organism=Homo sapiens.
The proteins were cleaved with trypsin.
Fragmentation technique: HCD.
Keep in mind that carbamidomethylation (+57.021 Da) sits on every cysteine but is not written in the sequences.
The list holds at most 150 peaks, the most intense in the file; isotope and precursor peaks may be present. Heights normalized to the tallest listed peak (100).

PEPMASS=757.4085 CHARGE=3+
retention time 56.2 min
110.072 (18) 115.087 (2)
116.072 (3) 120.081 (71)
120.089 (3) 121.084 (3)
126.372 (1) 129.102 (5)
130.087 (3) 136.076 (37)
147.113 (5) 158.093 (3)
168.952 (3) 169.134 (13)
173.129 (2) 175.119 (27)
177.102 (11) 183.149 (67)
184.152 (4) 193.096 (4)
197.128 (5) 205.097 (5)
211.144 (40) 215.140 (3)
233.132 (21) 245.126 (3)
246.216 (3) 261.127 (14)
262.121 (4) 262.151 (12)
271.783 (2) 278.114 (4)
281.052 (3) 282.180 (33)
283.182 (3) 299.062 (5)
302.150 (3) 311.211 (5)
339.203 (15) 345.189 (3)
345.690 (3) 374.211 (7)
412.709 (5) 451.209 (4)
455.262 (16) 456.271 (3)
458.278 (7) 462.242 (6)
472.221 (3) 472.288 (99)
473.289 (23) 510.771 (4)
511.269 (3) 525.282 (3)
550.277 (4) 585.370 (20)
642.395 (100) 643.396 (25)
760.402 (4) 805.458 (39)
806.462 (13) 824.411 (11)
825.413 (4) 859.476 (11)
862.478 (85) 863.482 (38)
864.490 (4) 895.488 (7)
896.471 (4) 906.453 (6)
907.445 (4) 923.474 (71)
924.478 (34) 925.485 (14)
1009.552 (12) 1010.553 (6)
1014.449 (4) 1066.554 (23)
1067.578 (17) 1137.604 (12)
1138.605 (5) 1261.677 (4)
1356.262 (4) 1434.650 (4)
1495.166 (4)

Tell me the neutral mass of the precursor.
Result 2269.204 Da; calc: (m/z − 1.00728) × 3.

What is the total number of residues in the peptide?
It contains 22 residues.

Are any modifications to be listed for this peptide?
No.

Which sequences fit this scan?
PSLEPTRAAPLAGFGYGLPISR
Confidence: 0.90

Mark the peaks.
y1 at 175.119, y2 at 262.151, y4 at 472.288, y5 at 585.370, y6 at 642.395, y7 at 805.458, y8 at 862.478, y9 at 1009.552, y11 at 1137.604, b10^2 at 510.771, b13 at 1261.677, y1-17 at 158.093, y2-17 at 245.126, y4-17 at 455.262, GF-28 internal at 177.102, PL-28 internal at 183.149, GF internal at 205.097, PL internal at 211.144, GFG internal at 262.121, GYG internal at 278.114, APL internal at 282.180, PLAG internal at 339.203, F immonium at 120.081, Y immonium at 136.076, F immonium 13C at 121.084, PL-28 internal 13C at 184.152, APL internal 13C at 283.182, y4 13C at 473.289, b10^2 13C at 511.269, y6 13C at 643.396, y7 13C at 806.462, y8 13C at 863.482, y8 13C2 at 864.490, y9 13C at 1010.553, y11 13C at 1138.605